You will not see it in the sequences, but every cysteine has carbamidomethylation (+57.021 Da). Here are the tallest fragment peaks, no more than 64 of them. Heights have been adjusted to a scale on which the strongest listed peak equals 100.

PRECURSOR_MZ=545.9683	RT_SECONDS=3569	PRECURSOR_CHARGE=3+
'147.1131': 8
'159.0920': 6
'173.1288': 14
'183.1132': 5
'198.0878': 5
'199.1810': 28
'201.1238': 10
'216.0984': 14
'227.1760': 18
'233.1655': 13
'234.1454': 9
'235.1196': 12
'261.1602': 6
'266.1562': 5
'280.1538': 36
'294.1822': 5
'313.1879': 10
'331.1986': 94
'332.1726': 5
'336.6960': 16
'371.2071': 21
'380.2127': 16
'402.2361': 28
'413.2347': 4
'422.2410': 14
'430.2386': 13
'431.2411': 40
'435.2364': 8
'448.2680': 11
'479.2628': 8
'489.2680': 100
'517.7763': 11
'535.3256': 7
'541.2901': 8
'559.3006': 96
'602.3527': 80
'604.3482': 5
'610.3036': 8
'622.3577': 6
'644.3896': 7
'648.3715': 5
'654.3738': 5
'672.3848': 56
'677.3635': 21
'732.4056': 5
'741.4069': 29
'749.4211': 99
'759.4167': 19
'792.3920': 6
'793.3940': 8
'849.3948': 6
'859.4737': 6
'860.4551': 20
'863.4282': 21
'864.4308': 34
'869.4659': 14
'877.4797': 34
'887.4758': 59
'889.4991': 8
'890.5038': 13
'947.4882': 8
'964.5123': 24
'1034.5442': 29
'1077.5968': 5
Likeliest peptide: HPPVQLSQFISAPSK [99%]
Mods: none
Mass error: +3.1 ppm
Matched intensity: 83%
Bonds covered: 13 of 14
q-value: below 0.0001
Measured neutral mass: 1634.883 Da
Marked peaks: y1 +K (147.1131); y2 +S (234.1454); y3 +P (331.1986); y4 +A (402.2361); y5 +S (489.2680); y6 +I (602.3527); y7 +F (749.4211); y8 +Q (877.4797); y9 +S (964.5123); y10 +L (1077.5968); b2 +HP (235.1196); b3 +P (332.1726); b4 +V (431.2411); b5 +Q (559.3006); b5++ (280.1538); b6 +L (672.3848); b6++ (336.6960); b7 +S (759.4167); b7++ (380.2127); b8 +Q (887.4758); b9 +F (1034.5442); b9++ (517.7763); y3-H2O (313.1879); y8-H2O (859.4737); y8-NH3 (860.4551); y8-H2O++ (430.2386); y9-NH3 (947.4882); b4-H2O (413.2347); b5-H2O (541.2901); b6-H2O (654.3738); b7-H2O (741.4069); b7-H2O++ (371.2071); b8-H2O (869.4659); b8-H2O++ (435.2364); a6 (644.3896); internal LS-CO (173.1288); internal LS-H2O (183.1132); internal SQ-H2O (198.0878); internal LS (201.1238); internal SQ (216.0984); internal FI-CO (233.1655); internal FI (261.1602); internal PPV (294.1822); internal PPVQL (535.3256); internal PPVQLS (622.3577)
Probable co-eluting peptide: LLADPTGAFGK, 2+, precursor 545.30. Ions: b2 (227.1760); y4 (422.2410); y5 (479.2628); y7 (677.3635); y8 (792.3920); y9 (863.4282)

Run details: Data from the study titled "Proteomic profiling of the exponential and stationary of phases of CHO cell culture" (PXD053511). Derived from Cricetulus griseus. Recorded for this sample: strain: CHO-K1GS (non-antibody producing); material: cell pellet; medium: CD FortiCHO with 4 mM L-glutamine; treatment: cycloheximide before harvest; dose: 100 µg/ml for 5 min; time: 96 h (exponential phase). The peptides come from proteins digested with trypsin. MS/MS on Orbitrap Eclipse, fragmentation by HCD.